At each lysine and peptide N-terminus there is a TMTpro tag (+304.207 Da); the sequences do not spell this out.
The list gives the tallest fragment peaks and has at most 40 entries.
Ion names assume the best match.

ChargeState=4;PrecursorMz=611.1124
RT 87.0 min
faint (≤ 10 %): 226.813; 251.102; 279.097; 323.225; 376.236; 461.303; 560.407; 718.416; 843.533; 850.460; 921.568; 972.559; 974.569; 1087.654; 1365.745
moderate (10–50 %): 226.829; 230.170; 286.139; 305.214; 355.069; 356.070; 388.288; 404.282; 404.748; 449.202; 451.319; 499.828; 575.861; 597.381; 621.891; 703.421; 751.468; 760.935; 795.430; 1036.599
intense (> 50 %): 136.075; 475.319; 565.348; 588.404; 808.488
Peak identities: 136.075: immonium Y, 251.102: DY-CO internal, 279.097: DY internal, 286.139: GID internal, 305.214: cleaved tag, 404.282: b1, 449.202: YGID internal, 451.319: y1, 475.319: b2, 499.828: y3++, 560.407: a3, 565.348: y4++, 588.404: b3, 621.891: y5++, 703.421: y6++, 751.468: b4, 760.935: y7++, 808.488: b5, 921.568: b6, 1036.599: b7
Shortlist:
1) VALYGIDYLMKDK [confident, 99%]
Modified residues: only the fixed ones
Matched intensity: 74%
Cleavages seen: 11 of 12
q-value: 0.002
Observed mass: 2440.420 Da

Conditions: The sample was digested using trypsin. The instrument was Orbitrap Fusion Lumos.